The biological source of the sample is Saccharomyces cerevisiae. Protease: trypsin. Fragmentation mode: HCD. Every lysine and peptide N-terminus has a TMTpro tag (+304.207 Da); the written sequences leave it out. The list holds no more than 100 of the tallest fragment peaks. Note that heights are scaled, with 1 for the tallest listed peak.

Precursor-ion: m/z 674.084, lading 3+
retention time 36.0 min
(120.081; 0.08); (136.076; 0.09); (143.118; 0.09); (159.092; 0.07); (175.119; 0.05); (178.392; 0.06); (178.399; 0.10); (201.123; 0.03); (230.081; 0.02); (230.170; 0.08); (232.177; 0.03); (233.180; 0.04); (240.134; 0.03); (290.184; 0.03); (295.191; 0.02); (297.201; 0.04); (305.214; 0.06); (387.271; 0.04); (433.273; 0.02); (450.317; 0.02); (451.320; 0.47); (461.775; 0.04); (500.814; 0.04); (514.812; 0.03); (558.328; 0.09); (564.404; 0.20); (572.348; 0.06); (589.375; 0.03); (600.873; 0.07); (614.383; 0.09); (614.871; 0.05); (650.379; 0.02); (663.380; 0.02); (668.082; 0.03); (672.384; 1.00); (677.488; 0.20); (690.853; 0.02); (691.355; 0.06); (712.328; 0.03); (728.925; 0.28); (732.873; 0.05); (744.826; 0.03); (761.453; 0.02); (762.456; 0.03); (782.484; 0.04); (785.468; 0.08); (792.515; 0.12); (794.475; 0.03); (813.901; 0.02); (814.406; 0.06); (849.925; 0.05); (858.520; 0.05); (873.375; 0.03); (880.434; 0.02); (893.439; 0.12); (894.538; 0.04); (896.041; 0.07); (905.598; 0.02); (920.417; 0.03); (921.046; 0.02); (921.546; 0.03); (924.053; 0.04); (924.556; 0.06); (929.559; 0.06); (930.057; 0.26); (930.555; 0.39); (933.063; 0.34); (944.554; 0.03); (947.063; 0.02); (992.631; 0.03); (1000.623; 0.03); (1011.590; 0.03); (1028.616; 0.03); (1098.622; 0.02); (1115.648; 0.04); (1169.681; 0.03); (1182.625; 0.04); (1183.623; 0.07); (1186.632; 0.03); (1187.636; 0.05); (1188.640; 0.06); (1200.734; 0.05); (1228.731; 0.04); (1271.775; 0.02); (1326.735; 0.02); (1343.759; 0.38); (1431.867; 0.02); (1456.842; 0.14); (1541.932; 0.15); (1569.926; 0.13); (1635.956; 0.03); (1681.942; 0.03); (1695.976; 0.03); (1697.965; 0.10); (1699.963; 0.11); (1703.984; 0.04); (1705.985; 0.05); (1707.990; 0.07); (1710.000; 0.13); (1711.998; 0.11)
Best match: QRPITGASLDLIK (near certain)
Modifications: only the fixed ones; Theoretical neutral mass: 2019.2338 Da; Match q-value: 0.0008; Cleavage: one end was not made by the enzyme; Stretches of unproven order: P3-A7
Ions assigned:
b10^2 672.384
y1 451.320
b10 1343.759
b11^2 728.925
y3 677.488
y2 564.404
a12 1541.932
b11 1456.842
b12 1569.926
y4 792.515
b8^2 558.328
b12^2 785.468
b2-NH3 572.348
cleaved tag 305.214
b9^2 614.871
a9 1200.734
b8 1115.648
b9 1228.731
b4-NH3 782.484
a7 1000.623
y6 992.631
precursor-H2O^3 668.082
b2 589.375
b7-NH3 1011.590
b7^2 514.812
b7 1028.616
int(SL) 201.123
b1 433.273
b10-NH3 1326.735
y11 1431.867
y5 905.598
b10-H2O^2 663.380
b8-NH3 1098.622
b2^2 295.191